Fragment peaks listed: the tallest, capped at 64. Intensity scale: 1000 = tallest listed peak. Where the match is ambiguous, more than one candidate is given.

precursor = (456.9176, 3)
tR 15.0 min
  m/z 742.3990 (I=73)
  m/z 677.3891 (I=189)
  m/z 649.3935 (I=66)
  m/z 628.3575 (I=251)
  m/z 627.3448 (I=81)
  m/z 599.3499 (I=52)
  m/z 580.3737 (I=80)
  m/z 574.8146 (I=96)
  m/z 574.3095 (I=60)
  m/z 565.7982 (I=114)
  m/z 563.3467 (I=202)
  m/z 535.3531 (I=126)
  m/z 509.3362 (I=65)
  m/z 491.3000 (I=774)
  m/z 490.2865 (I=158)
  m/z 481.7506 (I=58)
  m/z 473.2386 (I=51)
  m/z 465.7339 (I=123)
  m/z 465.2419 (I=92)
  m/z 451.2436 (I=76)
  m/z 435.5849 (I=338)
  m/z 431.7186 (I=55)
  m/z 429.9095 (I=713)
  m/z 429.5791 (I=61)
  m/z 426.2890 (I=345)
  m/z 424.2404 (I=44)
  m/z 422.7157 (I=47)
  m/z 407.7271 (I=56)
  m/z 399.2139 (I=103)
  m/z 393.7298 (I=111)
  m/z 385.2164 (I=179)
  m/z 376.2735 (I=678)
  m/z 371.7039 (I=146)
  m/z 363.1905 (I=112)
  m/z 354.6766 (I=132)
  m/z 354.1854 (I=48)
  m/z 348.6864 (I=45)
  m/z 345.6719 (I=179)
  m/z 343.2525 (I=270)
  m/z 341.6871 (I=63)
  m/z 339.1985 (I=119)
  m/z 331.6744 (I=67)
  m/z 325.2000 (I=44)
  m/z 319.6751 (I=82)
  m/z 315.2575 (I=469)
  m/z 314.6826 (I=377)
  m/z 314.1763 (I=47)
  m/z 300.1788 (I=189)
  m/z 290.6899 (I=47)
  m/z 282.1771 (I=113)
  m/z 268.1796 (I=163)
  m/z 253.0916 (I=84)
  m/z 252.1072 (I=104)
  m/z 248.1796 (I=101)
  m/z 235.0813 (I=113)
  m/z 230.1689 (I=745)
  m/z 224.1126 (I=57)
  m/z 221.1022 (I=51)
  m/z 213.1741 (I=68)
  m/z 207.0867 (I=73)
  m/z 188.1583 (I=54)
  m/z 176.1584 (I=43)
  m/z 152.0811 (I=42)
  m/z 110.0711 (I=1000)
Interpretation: [TMT6plex]-IM[Oxidation]HNHDK[TMT6plex], probability 0.99
Intensity explained: 62% | Bond coverage: 6 of 6 | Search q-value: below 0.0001 | From protein: Phosphatidylinositol 3-kinase regulatory subunit alpha (Pik3r1, P26450) | Position in protein: 524-530 | Organism: Mus musculus | Precursor neutral mass: 1367.731 Da
Annotation:
imm(H): 110.0711
int(HN-CO): 224.1126
cleaved tag: 230.1689
int(HN): 252.1072
int(HD): 253.0916
b3++: 314.1763
y3++: 314.6826
a1: 315.2575
b1: 343.2525
y4-NH3++: 363.1905
y4++: 371.7039
y1: 376.2735
b2-CH4SO: 426.2890
y5-NH3++: 431.7186
precursor-CH4SO+++: 435.5849
precursor-NH3+++: 451.2436
b2: 490.2865
y2: 491.3000
b3-CH4SO: 563.3467
a3: 599.3499
b3: 627.3448
y3: 628.3575
b4-CH4SO: 677.3891
y4: 742.3990

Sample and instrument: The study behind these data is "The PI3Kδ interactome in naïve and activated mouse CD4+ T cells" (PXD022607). The sample was obtained from Mus musculus. Experimental condition: material: CD4+ T cell blasts; extract: streptavidin affinity purification; mixed: p110δ-AviTag vs control pull-down, unstimulated vs TCR-stimulated. Protease used: trypsin. For these measurements the instrument was Q Exactive Plus and fragmentation was done by HCD.